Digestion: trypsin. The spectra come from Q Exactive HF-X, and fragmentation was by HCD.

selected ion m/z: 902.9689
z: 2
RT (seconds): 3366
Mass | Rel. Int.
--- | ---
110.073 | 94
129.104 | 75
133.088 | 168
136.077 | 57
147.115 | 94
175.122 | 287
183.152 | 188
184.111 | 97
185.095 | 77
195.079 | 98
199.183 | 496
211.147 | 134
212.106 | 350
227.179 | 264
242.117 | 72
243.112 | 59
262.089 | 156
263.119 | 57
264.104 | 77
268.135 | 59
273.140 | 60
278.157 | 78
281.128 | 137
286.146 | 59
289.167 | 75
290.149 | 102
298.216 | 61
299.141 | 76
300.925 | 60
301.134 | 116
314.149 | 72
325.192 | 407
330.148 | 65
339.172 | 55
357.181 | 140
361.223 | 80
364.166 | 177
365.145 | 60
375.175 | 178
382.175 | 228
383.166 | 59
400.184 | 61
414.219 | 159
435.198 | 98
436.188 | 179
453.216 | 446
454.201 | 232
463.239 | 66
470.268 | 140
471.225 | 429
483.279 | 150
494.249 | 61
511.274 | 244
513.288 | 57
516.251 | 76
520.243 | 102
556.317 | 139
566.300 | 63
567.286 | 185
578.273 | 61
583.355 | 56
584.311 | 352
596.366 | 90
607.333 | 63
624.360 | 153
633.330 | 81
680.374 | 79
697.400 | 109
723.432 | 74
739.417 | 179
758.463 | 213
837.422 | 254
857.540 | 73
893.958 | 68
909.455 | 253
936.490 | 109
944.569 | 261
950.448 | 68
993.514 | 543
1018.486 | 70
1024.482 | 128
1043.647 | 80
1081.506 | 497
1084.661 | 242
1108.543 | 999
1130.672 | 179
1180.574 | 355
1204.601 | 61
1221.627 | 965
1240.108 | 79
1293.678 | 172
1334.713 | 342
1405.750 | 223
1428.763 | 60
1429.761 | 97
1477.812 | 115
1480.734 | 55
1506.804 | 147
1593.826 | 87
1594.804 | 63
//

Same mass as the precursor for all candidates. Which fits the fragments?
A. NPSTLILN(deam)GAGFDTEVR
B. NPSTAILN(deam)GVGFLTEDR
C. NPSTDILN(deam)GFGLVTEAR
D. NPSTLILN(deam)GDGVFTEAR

NPSTAILN(deam)GVGFLTEDR, option B.

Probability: 99%
Peaks accounted for:
175.12  y1
184.11  a2
185.10  internal PS
195.08  b2-17
199.18  internal IL-28
212.11  b2
227.18  internal IL
268.14  internal PST-18
281.13  b3-18
286.15  internal PST
290.15  y2
298.22  internal AIL
299.14  b3
357.18  internal PSTA
382.18  b4-18
400.18  b4
453.22  b5-18
454.20  b5-17
470.27  internal PSTAI
471.23  b5
520.24  y4
556.32  a6
566.30  b6-18
567.29  b6-17
583.36  internal PSTAIL
584.31  b6
633.33  y5
680.37  b7-17
697.40  b7
837.42  y7
893.96  precursor-18(2+)
936.49  y8
993.51  y9
1108.54  y10
1204.60  y11-17
1221.63  y11
1334.71  y12
1405.75  y13
1506.80  y14
1593.83  y15